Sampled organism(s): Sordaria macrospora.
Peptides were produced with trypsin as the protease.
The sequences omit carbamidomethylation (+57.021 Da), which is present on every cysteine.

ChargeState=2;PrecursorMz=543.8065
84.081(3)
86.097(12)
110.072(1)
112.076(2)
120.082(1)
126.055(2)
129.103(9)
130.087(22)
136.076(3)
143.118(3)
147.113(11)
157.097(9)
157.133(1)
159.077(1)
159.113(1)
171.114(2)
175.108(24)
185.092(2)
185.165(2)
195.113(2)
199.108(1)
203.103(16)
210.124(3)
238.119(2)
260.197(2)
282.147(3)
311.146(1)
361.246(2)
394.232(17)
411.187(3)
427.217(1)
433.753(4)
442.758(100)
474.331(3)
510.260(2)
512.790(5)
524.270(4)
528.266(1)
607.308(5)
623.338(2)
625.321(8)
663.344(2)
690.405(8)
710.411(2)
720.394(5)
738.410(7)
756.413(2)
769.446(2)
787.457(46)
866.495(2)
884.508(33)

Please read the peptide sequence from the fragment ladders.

Given a precursor m/z of 543.8065 and a charge of 2+, the neutral mass equals 1085.598 Da.

Reading the y ions from the C-terminus, with water plus a proton (19.018) as the start:
y1 147.113: +128.095 = K
y2 260.197: +113.084 = L/I
y3 361.246: +101.049 = T
y4 474.331: +113.085 = L/I
y6 690.405: +216.074 = a gap that could be D + T, or E + S
y7 787.457: +97.052 = P
y8 884.508: +97.051 = P
End of the y ladder to MH+: 202.10 = perhaps T + T

Partial sequence: <gap 202.10>PP<gap 216.074>LTLK. Each L may be isoleucine.

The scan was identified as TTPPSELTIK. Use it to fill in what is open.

202.10 = TT (calculated 202.095)
216.074 = SE (calculated 216.075)
Its calculated mass is 1085.597 Da, and the precursor gives 1085.598.

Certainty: very strong
Annotated peaks: 147.113 (y1), 260.197 (y2), 361.246 (y3), 474.331 (y4), 690.405 (y6), 787.457 (y7), 394.232 (y7++), 884.508 (y8), 442.758 (y8++), 203.103 (b2), 129.103 (y1-H2O), 130.087 (y1-NH3), 769.446 (y7-H2O), 866.495 (y8-H2O), 433.753 (y8-H2O++), 185.092 (b2-H2O), 282.147 (b3-H2O), 175.108 (a2), 171.114 (int TP-CO), 195.113 (int PP), 199.108 (int TP), 411.187 (int PPSE), 427.217 (int PSEL), 524.270 (int PPSEL), 528.266 (int PSELT), 625.321 (int PPSELT), 84.081 (K-NH3 immonium), 86.097 (L/I immonium)